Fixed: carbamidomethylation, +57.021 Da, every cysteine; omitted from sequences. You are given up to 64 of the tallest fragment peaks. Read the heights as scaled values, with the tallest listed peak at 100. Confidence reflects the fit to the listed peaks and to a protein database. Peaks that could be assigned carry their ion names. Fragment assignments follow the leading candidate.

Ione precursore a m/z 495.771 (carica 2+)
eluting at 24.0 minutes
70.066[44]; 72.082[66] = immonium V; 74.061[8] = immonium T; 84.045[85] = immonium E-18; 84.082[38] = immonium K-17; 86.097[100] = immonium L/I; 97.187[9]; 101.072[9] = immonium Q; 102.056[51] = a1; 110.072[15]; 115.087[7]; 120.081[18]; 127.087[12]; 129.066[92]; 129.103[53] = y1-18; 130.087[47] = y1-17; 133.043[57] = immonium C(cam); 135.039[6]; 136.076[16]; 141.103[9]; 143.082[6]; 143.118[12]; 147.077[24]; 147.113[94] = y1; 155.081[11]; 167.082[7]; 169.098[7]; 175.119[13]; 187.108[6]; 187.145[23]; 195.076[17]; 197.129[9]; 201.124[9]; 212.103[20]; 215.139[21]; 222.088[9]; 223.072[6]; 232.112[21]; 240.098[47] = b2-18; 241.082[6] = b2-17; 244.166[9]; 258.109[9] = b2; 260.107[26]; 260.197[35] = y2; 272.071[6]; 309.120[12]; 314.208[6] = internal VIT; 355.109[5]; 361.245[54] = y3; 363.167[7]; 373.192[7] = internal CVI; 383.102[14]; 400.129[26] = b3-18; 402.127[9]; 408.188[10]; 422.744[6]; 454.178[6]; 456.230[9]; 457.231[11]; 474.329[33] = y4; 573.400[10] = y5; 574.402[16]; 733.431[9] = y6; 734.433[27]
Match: EQCVITIK - very strong
PTMs: only the fixed ones
Formula: C42H75N11O14S
Calculated mass: 989.5216 Da
Backbone bonds with an ion: 6 of 7
From protein: Fatty acid-binding protein, muscle (P41509)
Observed mass: 989.527 Da

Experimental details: Experimental condition: material: dried whole insect powder. Proteins were cut into peptides with trypsin. The measurements were made on Q Exactive HF.